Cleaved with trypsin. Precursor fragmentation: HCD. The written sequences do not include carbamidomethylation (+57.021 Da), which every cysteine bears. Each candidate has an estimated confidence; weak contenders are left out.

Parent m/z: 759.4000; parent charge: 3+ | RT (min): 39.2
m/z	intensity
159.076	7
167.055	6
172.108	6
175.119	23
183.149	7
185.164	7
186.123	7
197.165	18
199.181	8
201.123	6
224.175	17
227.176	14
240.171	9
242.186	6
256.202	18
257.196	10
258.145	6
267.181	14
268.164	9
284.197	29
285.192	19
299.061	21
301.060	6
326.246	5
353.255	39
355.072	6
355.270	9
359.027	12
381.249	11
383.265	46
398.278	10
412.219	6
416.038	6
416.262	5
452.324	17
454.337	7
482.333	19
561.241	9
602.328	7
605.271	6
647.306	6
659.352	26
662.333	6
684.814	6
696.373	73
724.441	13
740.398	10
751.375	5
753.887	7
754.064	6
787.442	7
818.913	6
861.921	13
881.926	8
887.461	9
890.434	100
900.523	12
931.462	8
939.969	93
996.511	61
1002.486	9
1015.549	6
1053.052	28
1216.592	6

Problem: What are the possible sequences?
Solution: [Carbamyl]-KLLVGSEDYGRDLTGVQNLR (strong, 90%)

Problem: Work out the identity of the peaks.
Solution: 159.08 -> int(TG) | 172.11 -> b1 | 175.12 -> y1 | 199.18 -> int(LL-CO) | 227.18 -> int(LL) | 240.17 -> b4-H2O^2+ | 257.20 -> a2 | 258.15 -> int(TGV) | 267.18 -> b2-H2O | 268.16 -> b2-NH3 | 285.19 -> b2 | 326.25 -> int(LLV) | 381.25 -> b3-NH3 | 383.27 -> int(LLVG) | 398.28 -> b3 | 696.37 -> y12^2+ | 753.89 -> y13^2+ | 787.44 -> y7 | 861.92 -> y15^2+ | 881.93 -> y16-NH3^2+ | 890.43 -> y16^2+ | 900.52 -> y8 | 931.46 -> y17-NH3^2+ | 939.97 -> y17^2+ | 996.51 -> y18^2+ | 1015.55 -> y9 | 1053.05 -> y19^2+